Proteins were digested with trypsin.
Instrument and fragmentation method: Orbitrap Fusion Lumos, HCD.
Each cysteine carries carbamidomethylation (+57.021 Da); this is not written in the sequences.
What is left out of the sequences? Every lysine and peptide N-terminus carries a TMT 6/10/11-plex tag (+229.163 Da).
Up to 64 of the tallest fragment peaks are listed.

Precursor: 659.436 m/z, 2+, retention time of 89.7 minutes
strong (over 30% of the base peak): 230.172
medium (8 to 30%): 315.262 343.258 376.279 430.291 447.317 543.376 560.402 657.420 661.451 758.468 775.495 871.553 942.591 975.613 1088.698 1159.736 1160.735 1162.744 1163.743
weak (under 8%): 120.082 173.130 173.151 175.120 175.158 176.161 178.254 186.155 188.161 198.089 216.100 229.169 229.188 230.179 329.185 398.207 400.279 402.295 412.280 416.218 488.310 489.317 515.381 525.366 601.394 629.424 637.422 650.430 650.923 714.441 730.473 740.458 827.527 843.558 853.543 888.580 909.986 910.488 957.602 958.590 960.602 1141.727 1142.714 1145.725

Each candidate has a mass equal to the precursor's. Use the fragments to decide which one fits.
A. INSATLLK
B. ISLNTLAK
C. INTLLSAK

Answer: B (ISLNTLAK). Ion types: b and y; matched: 5 for A, 15 for B and 7 for C.

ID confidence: secure
Fragment matches:
| m/z | ion |
|---|---|
| 376.279 | y1 |
| 447.317 | y2 |
| 560.402 | y3 |
| 661.451 | y4 |
| 775.495 | y5 |
| 888.580 | y6 |
| 975.613 | y7 |
| 488.310 | y7^2 |
| 343.258 | b1 |
| 430.291 | b2 |
| 543.376 | b3 |
| 657.420 | b4 |
| 758.468 | b5 |
| 871.553 | b6 |
| 942.591 | b7 |
| 957.602 | y7-H2O |
| 958.590 | y7-NH3 |
| 412.280 | b2-H2O |
| 525.366 | b3-H2O |
| 740.458 | b5-H2O |
| 853.543 | b6-H2O |
| 315.262 | a1 |
| 402.295 | a2 |
| 515.381 | a3 |
| 629.424 | a4 |
| 730.473 | a5 |
| 843.558 | a6 |
| 650.430 | parent-H2O^2 |
| 650.923 | parent-NH3^2 |
| 198.089 | internal NT-H2O |
| 216.100 | internal NT |
| 329.185 | internal LNT |
| 416.218 | internal SLNT |
| 230.172 | intact tag |